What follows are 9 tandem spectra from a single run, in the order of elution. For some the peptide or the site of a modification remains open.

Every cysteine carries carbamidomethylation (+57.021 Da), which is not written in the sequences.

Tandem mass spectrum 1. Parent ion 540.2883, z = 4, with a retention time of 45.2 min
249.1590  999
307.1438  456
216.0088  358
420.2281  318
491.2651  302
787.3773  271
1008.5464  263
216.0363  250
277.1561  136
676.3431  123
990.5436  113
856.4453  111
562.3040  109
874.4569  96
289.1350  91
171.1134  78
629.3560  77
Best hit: YILEAHKTAGSLPTNAALCK
Confidence: 0.90
Intensity explained: 66%
From protein: Phosphoglucomutase (IGS65_002860, A0AAX1K4R5)
Protein positions: 335-354
Labelled peaks:
307.1438: y2+
420.2281: y3+
491.2651: y4+
562.3040: y5+
676.3431: y6+
874.4569: y8+
277.1561: b2+
289.1350: y2-H2O+
856.4453: y8-H2O+
249.1590: a2+

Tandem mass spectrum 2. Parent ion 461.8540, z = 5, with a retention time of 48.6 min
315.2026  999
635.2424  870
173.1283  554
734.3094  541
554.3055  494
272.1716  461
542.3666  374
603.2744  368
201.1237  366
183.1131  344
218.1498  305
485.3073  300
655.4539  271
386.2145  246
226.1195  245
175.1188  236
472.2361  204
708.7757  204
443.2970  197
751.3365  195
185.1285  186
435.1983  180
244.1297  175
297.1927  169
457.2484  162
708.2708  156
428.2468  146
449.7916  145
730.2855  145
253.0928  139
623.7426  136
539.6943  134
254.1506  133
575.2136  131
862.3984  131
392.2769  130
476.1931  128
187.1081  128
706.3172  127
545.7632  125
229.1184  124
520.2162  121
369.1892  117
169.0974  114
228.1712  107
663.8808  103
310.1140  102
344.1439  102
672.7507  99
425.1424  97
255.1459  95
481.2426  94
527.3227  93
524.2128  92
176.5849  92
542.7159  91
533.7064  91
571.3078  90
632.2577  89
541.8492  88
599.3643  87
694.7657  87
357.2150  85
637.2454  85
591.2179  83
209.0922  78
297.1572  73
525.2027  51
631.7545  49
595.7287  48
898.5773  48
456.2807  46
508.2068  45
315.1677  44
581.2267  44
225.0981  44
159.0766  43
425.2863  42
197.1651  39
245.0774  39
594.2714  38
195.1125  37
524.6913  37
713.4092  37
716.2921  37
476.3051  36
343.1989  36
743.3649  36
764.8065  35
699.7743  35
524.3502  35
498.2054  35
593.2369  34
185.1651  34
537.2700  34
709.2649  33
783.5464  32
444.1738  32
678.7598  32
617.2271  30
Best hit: EVDHGDVKVEDLADKIVKPAK
Confidence: 0.99
Intensity explained: 51%
From protein: UDP-N-acetylmuramate--L-alanine ligase (murC, Q8DSP4)
Protein positions: 387-407
Labelled peaks:
218.1498: y2+
315.2026: y3+
443.2970: y4+
542.3666: y5+
655.4539: y6+
783.5464: y7+
392.2769: y7++
898.5773: y8+
449.7916: y8++
485.3073: y9++
541.8492: y10++
599.3643: y11++
663.8808: y12++
229.1184: b2+
344.1439: b3+
297.1927: y3-H2O+
425.2863: y4-H2O+
476.3051: y9-H2O++
520.2162: b5-H2O+
635.2424: b6-H2O+
734.3094: b7-H2O+
862.3984: b8-H2O+
481.2426: b9-H2O++
545.7632: b10-H2O++
603.2744: b11-H2O++
201.1237: a2+
169.0974: internal PA
185.1285: internal LA
225.0981: internal DH-CO
228.1712: internal VK
244.1297: internal DK
245.0774: internal ED
253.0928: internal DH
310.1140: internal DHG
315.1677: internal ADK
343.1989: internal DVK
357.2150: internal KVE
425.1424: internal DHGD
456.2807: internal VKVE

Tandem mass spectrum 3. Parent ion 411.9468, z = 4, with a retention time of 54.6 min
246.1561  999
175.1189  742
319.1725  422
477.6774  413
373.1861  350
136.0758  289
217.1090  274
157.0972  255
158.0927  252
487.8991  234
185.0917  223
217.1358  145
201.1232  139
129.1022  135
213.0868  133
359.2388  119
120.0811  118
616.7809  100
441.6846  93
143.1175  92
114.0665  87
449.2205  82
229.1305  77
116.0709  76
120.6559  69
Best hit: no confident match

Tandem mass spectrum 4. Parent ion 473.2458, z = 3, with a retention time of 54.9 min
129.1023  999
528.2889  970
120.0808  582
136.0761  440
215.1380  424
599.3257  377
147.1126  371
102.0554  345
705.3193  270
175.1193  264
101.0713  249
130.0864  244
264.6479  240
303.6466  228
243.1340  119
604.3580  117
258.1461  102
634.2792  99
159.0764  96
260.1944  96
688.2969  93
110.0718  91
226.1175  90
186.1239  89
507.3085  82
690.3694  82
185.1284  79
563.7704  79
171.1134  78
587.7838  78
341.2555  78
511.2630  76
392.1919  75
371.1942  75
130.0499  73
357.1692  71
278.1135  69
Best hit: unknown

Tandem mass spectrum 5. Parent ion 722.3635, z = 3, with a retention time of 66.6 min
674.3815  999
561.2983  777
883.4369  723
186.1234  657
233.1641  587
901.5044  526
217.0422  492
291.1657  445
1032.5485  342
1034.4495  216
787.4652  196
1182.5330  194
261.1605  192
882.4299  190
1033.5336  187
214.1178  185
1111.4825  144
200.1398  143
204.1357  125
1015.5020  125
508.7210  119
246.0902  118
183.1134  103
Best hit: NVNKM(+15.99)NTSEVMNIIGNVSGK
Confidence: 0.90
Intensity explained: 60%
From protein: Ribose-phosphate pyrophosphokinase 1 (prs1, Q8DWM2)
Protein positions: 199-218
Labelled peaks:
204.1357: y2+
291.1657: y3+
561.2983: y6+
674.3815: y7+
787.4652: y8+
901.5044: y9+
1032.5485: y10+
214.1178: b2+
1034.4495: b9+
508.7210: b9-H2O++
186.1234: a2+
246.0902: internal MN

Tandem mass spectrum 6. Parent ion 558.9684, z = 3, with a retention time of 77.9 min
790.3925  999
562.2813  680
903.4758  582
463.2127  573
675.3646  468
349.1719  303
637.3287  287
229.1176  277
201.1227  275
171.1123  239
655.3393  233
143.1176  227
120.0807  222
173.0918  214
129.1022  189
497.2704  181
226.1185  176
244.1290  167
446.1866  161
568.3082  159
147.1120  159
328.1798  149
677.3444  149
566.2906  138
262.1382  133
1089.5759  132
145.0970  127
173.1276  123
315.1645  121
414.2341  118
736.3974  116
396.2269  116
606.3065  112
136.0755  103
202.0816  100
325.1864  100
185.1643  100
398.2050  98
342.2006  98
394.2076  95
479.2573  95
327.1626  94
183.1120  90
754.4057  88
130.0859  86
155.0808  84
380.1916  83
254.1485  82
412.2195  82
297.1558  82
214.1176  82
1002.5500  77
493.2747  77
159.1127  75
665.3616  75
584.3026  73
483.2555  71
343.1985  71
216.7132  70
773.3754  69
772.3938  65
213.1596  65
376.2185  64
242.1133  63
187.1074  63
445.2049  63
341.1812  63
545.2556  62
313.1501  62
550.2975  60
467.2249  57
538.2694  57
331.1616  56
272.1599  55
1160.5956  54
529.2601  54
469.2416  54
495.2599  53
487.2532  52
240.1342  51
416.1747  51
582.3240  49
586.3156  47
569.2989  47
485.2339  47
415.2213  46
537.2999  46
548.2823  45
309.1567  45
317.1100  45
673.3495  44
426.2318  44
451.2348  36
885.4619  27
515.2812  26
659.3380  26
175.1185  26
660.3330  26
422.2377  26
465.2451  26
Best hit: VATAATASVLDIVNSDK
Confidence: 0.99
Intensity explained: 68%
From protein: Large ribosomal subunit protein uL4 (rplD, A0AAX1K1J5)
Protein positions: 175-191
Labelled peaks:
147.1120: y1+
262.1382: y2+
349.1719: y3+
463.2127: y4+
562.2813: y5+
675.3646: y6+
790.3925: y7+
903.4758: y8+
1002.5500: y9+
1089.5759: y10+
171.1123: b2+
272.1599: b3+
343.1985: b4+
414.2341: b5+
515.2812: b6+
586.3156: b7+
673.3495: b8+
129.1022: y1-H2O+
130.0859: y1-NH3+
244.1290: y2-H2O+
331.1616: y3-H2O+
445.2049: y4-H2O+
446.1866: y4-NH3+
545.2556: y5-NH3+
885.4619: y8-H2O+
254.1485: b3-H2O+
325.1864: b4-H2O+
396.2269: b5-H2O+
497.2704: b6-H2O+
568.3082: b7-H2O+
655.3393: b8-H2O+
754.4057: b9-H2O+
143.1176: a2+
145.0970: internal AT-CO
155.0808: internal AT-H2O
159.1127: internal SV-CO
173.0918: internal AT
185.1643: internal VL-CO
187.1074: internal SV
201.1227: internal LD-CO
202.0816: internal NS
213.1596: internal VL
214.1176: internal VN
229.1176: internal LD
315.1645: internal ATAA
317.1100: internal NSD
342.2006: internal LDI
416.1747: internal VNSD

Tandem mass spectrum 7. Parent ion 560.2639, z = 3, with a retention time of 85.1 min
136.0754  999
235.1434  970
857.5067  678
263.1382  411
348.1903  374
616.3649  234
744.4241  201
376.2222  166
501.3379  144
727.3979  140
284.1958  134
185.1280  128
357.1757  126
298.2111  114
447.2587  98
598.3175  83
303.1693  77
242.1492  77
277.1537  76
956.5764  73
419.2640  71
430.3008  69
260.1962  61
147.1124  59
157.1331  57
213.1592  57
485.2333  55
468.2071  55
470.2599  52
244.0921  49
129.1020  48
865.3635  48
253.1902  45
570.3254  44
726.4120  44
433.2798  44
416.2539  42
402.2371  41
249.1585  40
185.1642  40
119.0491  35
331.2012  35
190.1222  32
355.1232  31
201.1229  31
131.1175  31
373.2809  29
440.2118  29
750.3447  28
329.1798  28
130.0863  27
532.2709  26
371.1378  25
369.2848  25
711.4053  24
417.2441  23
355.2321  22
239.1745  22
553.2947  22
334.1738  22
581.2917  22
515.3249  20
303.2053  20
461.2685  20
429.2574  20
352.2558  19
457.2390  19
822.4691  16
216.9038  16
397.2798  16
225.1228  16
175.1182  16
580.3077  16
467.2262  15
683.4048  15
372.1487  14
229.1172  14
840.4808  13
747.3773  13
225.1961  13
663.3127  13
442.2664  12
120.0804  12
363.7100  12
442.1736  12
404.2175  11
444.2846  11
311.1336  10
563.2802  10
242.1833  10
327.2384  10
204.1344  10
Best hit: EMQAQLLDSMDLER
Confidence: 0.90
Intensity explained: 3%
From protein: Elongation factor 4 (lepA, Q8DTF3)
Protein positions: 44-57
Labelled peaks:
175.1182: y1+
417.2441: y3+
532.2709: y4+
663.3127: y5+
750.3447: y6+
865.3635: y7+
371.1378: b3-H2O+
442.1736: b4-H2O+

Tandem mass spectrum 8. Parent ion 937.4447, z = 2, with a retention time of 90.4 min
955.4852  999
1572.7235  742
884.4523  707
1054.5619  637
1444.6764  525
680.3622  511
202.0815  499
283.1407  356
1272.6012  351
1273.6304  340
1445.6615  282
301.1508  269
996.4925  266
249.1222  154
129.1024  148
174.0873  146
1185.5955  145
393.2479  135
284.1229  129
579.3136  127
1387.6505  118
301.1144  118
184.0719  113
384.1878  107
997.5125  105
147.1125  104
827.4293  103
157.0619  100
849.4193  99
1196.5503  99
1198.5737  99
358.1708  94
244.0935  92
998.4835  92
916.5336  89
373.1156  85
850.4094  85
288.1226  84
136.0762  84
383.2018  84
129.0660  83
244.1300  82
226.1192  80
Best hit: not identified

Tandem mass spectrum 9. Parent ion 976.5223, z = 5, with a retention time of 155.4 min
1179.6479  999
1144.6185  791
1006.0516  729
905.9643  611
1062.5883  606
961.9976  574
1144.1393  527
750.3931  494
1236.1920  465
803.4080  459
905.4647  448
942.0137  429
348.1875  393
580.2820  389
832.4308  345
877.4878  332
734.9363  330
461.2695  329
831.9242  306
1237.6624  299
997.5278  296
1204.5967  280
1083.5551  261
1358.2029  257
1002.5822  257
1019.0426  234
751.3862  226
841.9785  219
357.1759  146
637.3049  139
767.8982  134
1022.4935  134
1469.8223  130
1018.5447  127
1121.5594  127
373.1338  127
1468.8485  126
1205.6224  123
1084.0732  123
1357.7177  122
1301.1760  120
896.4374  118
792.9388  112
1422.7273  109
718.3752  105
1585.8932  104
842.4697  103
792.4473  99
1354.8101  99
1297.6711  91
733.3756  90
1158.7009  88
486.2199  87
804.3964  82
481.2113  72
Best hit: no peptide assigned

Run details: The sample was prepared from Streptococcus mutans serotype C. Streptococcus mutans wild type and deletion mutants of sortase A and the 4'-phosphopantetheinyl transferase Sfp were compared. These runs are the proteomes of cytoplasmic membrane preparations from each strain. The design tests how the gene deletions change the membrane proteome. Sample details: material: cytoplasmic membrane; medium: Terleckyj defined medium; genotype: srtA deletion. Digested with trypsin. What were the spectra measured on? Q Exactive HF.